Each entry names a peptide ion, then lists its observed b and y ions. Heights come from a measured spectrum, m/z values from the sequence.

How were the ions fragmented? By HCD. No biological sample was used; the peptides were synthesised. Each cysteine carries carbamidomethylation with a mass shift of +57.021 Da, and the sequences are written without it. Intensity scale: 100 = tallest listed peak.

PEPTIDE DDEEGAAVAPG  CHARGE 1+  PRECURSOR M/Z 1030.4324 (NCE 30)
```
173.092 22 (y2)
231.061 7 (b2)
244.129 9 (y3)
360.104 16 (b3)
489.146 15 (b4)
546.168 11 (b5)
617.205 62 (b6)
688.242 100 (b7)
787.310 25 (b8)
858.348 9 (b9)
```

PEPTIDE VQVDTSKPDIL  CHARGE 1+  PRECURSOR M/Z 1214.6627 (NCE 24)
```
228.134 12 (b2)
327.203 8 (b3)
442.230 10 (b4)
457.266 6 (y4)
543.277 22 (b5)
585.361 19 (y5)
630.309 34 (b6)
672.393 14 (y6)
758.404 100 (b7)
773.440 21 (y7)
888.467 13 (y8)
970.484 33 (b9)
987.536 8 (y9)
1083.568 71 (b10)
```

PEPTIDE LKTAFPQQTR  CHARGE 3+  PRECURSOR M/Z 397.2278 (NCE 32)
```
175.119 42 (y1)
242.186 13 (b2)
276.167 28 (y2)
315.172 62 (y5++)
329.700 1 (b6++)
343.234 2 (b3)
388.706 7 (y6++)
404.225 100 (y3)
414.271 9 (b4)
532.284 74 (y4)
538.796 1 (y9++)
561.340 24 (b5)
629.337 72 (y5)
658.392 2 (b6)
776.405 5 (y6)
847.442 5 (y7)
948.490 2 (y8)
```

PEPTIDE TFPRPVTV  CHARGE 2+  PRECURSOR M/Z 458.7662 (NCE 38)
```
118.086 9 (y1)
219.134 9 (y2)
249.123 4 (b2)
415.255 8 (y4)
502.277 2 (b4)
571.356 4 (y5)
668.409 100 (y6)
698.398 2 (b6)
815.477 1 (y7)
```

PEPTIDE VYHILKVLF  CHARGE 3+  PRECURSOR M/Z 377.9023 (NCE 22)
```
166.086 14 (y1)
279.170 3 (y2)
366.755 1 (y6++)
377.734 2 (b6++)
378.239 28 (y3)
400.198 6 (b3)
427.268 2 (b7++)
435.284 12 (y7++)
483.810 5 (b8++)
506.334 4 (y4)
513.282 2 (b4)
516.816 100 (y8++)
619.418 6 (y5)
626.366 1 (b5)
732.502 8 (y6)
754.461 3 (b6)
853.529 1 (b7)
```

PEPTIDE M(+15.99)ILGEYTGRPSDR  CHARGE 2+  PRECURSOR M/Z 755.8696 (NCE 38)
```
175.119 100 (y1)
261.127 13 (b2)
374.211 10 (b3)
394.704 7 (y7++)
474.231 47 (y4)
476.236 18 (y8++)
560.275 5 (b5)
569.268 6 (y10++)
625.810 35 (y11++)
682.352 25 (y12++)
```

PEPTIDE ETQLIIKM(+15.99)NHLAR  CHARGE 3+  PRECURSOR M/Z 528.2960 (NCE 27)
```
175.119 6 (y1)
231.098 12 (b2)
246.156 9 (y2)
248.653 3 (y4++)
359.156 15 (b3)
359.240 15 (y3)
379.192 9 (y6++)
443.240 38 (y7++)
472.240 12 (b4)
496.299 9 (y4)
499.782 91 (y8++)
556.324 100 (y9++)
585.324 6 (b5)
612.866 79 (y10++)
676.895 44 (y11++)
727.419 9 (y12++)
757.377 21 (y6)
885.472 6 (y7)
998.556 3 (y8)
```